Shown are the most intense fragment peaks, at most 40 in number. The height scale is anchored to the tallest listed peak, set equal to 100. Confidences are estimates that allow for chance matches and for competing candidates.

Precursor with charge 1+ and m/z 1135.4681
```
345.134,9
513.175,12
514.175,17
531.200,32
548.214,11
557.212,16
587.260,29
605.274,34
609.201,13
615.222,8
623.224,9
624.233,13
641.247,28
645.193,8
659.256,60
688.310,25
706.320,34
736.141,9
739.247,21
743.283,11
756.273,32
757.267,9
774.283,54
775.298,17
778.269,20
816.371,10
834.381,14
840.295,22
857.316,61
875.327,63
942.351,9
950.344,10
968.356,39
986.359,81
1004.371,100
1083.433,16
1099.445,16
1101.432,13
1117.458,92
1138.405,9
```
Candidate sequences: {"GEDQTQDTEL": 0.99}
Modified residues: none | Formula: C44H70N12O23 | Precursor error: -6.0 ppm | Intensity explained: 74% | Backbone bonds with an ion: 7 of 9 | Order not fixed by the main ion series: G1-D3
Annotated peaks:
mz,ion
1004.371,b9
1117.458,prec-H2O
986.359,b9-H2O
875.327,b8
857.316,b8-H2O
659.256,b6
774.283,b7
605.274,y5
706.320,y6
531.200,b5
756.273,b7-H2O
587.260,y5-H2O
641.247,b6-H2O
688.310,y6-H2O
775.298,b7 13C
514.175,b5-NH3
834.381,y7
816.371,y7-H2O
757.267,b7-H2O 13C
345.134,internal DQT

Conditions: The sample was obtained from Homo sapiens. Sample details: material: pleural effusion cells; clinical group: epithelioid malignant pleural mesothelioma; extract: HLA class I peptides (W6/32 immunoprecipitation). Prep note: protease digestion skipped. Instrument used: Bruker Daltonics timsTOF series.